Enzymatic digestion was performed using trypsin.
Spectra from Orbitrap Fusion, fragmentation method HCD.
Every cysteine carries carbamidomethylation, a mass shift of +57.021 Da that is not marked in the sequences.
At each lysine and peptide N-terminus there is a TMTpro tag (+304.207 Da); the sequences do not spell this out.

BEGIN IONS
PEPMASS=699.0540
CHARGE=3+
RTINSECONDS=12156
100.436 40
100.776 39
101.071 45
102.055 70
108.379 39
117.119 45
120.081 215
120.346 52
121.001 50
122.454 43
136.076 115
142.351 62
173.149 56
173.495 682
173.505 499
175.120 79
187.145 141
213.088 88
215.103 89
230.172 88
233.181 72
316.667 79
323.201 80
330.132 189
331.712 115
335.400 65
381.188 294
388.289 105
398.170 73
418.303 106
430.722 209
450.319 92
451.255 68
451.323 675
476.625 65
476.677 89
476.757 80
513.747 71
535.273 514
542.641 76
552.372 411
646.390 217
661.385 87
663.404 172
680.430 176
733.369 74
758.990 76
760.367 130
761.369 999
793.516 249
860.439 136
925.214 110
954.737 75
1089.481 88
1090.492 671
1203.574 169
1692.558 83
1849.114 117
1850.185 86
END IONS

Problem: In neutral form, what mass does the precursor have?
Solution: The neutral mass is 2094.140 Da, from (m/z − 1.00728) × 3.

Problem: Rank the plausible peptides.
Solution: DDPEVDDLVLQTK
Match probability: 99%

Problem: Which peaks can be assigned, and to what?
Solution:
  101.071 imm. Q
  102.055 imm. E
  213.088 int(DP)
  215.103 int(VD)
  330.132 int(VDD)
  331.712 y3-H2O²⁺
  451.323 y1
  535.273 b2
  552.372 y2
  663.404 y3-NH3
  680.430 y3
  761.369 b4
  793.516 y4
  860.439 b5
  1090.492 b7
  1203.574 b8